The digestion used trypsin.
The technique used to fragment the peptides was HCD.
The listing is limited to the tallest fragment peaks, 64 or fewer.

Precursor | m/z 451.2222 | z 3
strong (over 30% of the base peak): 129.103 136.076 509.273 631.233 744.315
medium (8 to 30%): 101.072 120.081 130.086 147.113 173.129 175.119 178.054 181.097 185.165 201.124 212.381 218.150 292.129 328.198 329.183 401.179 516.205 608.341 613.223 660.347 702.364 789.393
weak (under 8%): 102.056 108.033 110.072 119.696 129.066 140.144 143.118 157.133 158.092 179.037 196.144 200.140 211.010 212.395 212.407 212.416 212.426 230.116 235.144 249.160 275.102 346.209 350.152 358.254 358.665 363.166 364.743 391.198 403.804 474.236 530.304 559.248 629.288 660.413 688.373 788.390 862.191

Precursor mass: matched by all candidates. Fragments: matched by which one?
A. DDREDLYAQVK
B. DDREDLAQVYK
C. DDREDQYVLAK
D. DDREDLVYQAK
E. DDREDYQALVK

Candidate D. b and y ions matched: 5 for A, 5 for B, 4 for C, 8 for D and 3 for E.

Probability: 99%
Peak labels: 101.072 imm. Q, 102.056 imm. E, 129.103 y1-H2O, 130.086 y1-NH3, 136.076 imm. Y, 147.113 y1, 200.140 y2-H2O, 201.124 y2-NH3, 218.150 y2, 292.129 int. YQ, 328.198 y3-H2O, 329.183 y3-NH3, 346.209 y3, 363.166 int. YQA, 391.198 int. VYQ, 401.179 int. DRE, 509.273 y4, 516.205 b4, 559.248 b9-NH3^2, 608.341 y5, 613.223 b5-H2O, 631.233 b5, 744.315 b6